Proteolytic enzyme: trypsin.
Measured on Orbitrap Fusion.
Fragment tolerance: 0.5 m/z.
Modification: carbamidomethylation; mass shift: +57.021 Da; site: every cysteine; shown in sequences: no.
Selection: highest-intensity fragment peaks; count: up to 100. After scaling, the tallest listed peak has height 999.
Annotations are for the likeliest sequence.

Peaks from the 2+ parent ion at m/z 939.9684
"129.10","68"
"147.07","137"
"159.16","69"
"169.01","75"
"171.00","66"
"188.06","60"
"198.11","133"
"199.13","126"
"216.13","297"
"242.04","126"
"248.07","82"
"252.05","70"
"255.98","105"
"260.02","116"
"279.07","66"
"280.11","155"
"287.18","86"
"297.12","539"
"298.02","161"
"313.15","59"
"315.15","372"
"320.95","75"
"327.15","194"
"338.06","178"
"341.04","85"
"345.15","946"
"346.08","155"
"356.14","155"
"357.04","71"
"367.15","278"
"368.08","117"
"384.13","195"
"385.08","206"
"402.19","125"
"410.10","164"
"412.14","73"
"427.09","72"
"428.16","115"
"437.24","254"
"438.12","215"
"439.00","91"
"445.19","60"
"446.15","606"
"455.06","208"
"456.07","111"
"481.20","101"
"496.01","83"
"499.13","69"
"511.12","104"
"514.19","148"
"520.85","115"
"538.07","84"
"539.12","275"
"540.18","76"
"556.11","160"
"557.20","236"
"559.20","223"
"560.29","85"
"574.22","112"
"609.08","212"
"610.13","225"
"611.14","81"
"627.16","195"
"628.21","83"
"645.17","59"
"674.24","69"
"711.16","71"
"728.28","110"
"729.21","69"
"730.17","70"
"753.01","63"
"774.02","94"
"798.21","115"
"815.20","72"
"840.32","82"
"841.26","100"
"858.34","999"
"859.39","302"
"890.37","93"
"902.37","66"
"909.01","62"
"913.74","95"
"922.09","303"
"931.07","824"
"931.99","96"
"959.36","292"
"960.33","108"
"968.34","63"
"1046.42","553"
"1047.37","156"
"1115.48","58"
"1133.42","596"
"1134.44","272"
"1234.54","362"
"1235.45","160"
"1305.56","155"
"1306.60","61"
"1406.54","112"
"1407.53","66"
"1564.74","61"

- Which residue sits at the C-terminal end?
  That is lysine (K).

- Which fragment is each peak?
  y8 at 858.34; y3 at 345.15; precursor-H2O^2+ at 931.07; y4 at 446.15; y11 at 1133.42; y10 at 1046.42; b3-H2O at 297.12; b3 at 315.15; y12 at 1234.54; y8 isotope at 859.39; b2 at 216.13; y9 at 959.36; y11 isotope at 1134.44; b6-NH3 at 557.20; y5 at 559.20; b5-H2O at 455.06; b4-NH3 at 385.08; b7-H2O at 627.16; b4-H2O at 384.13; y3-H2O at 327.15; y12 isotope at 1235.45; b6-H2O at 556.11; y10 isotope at 1047.37; y13 at 1305.56; y1 at 147.07; b4 at 402.19; y4-H2O at 428.16; y14 at 1406.54; b6 at 574.22; b8-H2O at 728.28; y9 isotope at 960.33; a3 at 287.18; y5 isotope at 560.29; y2 at 248.07; y8-H2O at 840.32; b9-H2O at 815.20; y6 at 674.24; y1-H2O at 129.10; b10-H2O at 902.37; y14 isotope at 1407.53; y16 at 1564.74; y13 isotope at 1306.60; a2 at 188.06; a5 at 445.19; b7 at 645.17; y11-H2O at 1115.48

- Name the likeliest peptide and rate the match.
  {"QSVSATATSSTPSDITPTK": "99%"}

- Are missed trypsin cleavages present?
  There are none.